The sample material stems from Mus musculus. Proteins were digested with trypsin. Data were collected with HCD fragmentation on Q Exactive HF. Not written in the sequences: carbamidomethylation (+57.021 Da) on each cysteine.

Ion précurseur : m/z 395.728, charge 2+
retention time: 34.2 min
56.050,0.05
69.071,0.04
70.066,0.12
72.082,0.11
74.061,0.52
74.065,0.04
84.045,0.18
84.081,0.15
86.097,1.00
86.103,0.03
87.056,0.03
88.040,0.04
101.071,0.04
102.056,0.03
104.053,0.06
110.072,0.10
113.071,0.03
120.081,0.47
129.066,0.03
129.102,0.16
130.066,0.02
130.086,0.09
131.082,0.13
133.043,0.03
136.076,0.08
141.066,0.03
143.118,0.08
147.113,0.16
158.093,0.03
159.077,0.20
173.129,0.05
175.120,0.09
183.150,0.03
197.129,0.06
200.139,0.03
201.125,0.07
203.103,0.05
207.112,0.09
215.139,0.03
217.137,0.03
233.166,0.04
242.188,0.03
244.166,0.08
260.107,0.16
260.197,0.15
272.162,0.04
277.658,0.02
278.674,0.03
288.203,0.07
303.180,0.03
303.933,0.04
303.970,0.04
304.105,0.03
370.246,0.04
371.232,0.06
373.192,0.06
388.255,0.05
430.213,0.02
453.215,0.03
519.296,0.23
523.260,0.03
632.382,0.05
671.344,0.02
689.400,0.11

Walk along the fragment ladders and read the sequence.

From precursor m/z 395.728 and charge 2+, the neutral mass comes to 789.441 Da.

Series: y; read from: C-terminus; start: water plus a proton (19.018):
y1 147.113: +128.095 = K
y2 260.197: +113.084 = L/I
y3 388.255: +128.058 = Q
y4 519.296: +131.041 = M
y5 632.382: +113.086 = L/I
y6 689.400: +57.018 = G
Going from the last y ion to the whole peptide (MH+): 101.05 = T

The b series goes from the N-terminus, and its starting value is a proton (1.007):
b2 159.077: +158.070 = a mass that would fit A + S, or G + T
b3 272.162: +113.085 = L/I

The match is TGIMQLK (calculated mass 789.442 Da). These steps cannot tell L from I.

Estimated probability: 99%
Ions assigned:
  74.06 a_1
  84.05 immonium Q-NH3
  84.08 immonium K-NH3
  86.10 immonium L/I
  101.07 immonium Q
  104.05 immonium M
  129.10 y_1-H2O
  130.09 y_1-NH3
  131.08 a_2
  141.07 b_2-H2O
  147.11 y_1
  159.08 b_2
  242.19 y_2-H2O
  244.17 a_3
  260.11 internal-MQ
  260.20 y_2
  272.16 b_3
  370.25 y_3-H2O
  371.23 y_3-NH3
  373.19 internal-IMQ
  388.26 y_3
  430.21 internal-GIMQ
  519.30 y_4
  632.38 y_5
  689.40 y_6